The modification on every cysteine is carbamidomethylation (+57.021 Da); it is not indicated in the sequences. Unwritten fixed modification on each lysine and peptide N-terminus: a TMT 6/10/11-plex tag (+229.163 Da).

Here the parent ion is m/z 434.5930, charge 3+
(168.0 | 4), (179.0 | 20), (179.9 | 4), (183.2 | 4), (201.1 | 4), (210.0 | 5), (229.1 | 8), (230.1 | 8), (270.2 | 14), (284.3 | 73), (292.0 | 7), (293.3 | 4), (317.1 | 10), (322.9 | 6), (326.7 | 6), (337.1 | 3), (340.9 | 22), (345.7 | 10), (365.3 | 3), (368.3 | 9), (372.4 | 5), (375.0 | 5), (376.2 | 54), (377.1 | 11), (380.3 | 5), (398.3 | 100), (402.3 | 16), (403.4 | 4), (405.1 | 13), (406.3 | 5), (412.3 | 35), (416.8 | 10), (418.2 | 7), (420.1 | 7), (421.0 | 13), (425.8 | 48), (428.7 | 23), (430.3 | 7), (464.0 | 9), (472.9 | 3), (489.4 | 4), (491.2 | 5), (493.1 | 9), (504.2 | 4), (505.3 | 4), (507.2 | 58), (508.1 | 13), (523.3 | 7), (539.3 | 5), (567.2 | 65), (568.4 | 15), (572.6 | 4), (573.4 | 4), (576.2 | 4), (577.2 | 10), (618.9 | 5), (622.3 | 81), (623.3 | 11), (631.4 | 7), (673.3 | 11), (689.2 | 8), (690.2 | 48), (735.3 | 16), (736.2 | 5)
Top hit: SLHLDMK (confidence 99%)
Mods: only the fixed ones | Error: -0.6 ppm | Matched intensity: 59% | Organism: Homo sapiens | Measured neutral mass: 1300.757 Da | Cleavage: one end was not made by the enzyme
Assignments: y1+ = 376.2 | y2+ = 507.2 | y3+ = 622.3 | y4+ = 735.3 | y4++ = 368.3 | b1+ = 317.1 | b2+ = 430.3 | b3+ = 567.2 | b3++ = 284.3 | b4++ = 340.9 | b5++ = 398.3 | b6++ = 464.0 | b2-H2O+ = 412.3 | a3+ = 539.3 | y1+ 13C = 377.1 | y2+ 13C = 508.1 | b3+ 13C = 568.4 | y3+ 13C = 623.3 | y4+ 13C = 736.2

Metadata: The sample comes from Homo sapiens. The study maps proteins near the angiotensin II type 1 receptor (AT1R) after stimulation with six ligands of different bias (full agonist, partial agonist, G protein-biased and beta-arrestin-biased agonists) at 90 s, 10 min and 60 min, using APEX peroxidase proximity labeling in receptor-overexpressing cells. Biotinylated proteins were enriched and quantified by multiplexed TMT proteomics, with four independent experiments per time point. The sample: material: cells (streptavidin-enriched proximity-labeled proteins); genotype: doxycycline-inducible AT1R-APEX overexpression; extract: biotin-streptavidin enrichment; method: TMT multiplexed labeling, Orbitrap. The peptides result from digestion with trypsin. Which fragmentation method? CID. Expect fragment mass errors of up to 0.5 m/z.